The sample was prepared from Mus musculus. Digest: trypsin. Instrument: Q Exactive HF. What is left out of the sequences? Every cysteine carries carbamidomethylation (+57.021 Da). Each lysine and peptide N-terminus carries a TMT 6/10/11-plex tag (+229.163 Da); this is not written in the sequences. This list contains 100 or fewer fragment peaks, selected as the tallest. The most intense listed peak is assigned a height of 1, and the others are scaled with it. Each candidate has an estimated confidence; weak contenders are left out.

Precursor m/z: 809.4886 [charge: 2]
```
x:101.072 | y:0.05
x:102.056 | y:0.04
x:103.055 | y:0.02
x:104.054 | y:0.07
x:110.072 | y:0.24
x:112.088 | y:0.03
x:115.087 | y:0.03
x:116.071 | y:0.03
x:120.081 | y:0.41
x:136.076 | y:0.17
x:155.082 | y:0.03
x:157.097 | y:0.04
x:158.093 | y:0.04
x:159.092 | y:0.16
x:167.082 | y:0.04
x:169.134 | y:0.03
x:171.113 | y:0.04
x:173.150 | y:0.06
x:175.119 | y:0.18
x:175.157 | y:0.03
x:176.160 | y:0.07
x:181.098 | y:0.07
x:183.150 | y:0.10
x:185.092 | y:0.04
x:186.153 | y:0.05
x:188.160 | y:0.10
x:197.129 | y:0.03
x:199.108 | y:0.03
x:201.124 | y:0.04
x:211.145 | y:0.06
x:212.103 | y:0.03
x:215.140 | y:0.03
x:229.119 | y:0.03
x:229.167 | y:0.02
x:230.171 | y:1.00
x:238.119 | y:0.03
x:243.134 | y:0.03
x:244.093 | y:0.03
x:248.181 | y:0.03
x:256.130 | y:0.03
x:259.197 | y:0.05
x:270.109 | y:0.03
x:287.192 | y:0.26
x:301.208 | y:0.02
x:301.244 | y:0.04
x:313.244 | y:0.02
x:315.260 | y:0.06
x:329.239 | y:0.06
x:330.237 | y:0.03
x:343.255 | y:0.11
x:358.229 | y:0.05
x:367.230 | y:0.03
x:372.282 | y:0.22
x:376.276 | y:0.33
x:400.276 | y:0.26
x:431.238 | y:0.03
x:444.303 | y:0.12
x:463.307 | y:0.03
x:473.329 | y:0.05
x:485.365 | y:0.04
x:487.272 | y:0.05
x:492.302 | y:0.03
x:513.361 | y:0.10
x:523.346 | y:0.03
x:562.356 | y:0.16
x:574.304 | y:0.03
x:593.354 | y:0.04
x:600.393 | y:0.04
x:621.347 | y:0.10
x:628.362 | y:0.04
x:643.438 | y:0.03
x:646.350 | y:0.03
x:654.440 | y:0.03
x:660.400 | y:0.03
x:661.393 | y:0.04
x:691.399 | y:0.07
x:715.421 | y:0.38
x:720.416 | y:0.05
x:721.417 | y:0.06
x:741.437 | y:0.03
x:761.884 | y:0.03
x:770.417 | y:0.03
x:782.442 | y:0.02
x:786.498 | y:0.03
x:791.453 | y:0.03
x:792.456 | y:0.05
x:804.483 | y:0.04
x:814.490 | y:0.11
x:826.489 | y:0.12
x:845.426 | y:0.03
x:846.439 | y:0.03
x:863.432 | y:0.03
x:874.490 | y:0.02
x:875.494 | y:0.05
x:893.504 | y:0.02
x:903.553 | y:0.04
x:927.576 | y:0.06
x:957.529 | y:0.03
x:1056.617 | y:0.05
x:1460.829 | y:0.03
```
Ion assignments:
y1 +K	376.28
y2 +W	562.36
y3 +E	691.40
y4 +L	804.48
y5 +V	903.55
b1 +G	287.19
b2 +I	400.28
b3 +I	513.36
b4 +S	600.39
b5 +D	715.42
b6 +V	814.49
b7 +L	927.58
b8 +E	1056.62
a1	259.20
a2	372.28
a3	485.37
a6	786.50
immonium E	102.06
immonium W	159.09
intact tag	230.17
Putative peptide: GIISDVLEWK
Assignment confidence: 0.99
Alternatives: none
Calculated mass: 1616.9543 Da | Precursor mass error: +5.1 ppm | Backbone bonds with an ion: 9 of 9 | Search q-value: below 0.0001 | Protein: Acetyl-CoA carboxylase 2 (Acacb, E9Q4Z2) | Taxon: Mus musculus | Measured neutral mass: 1616.963 Da | Order taken from the database: none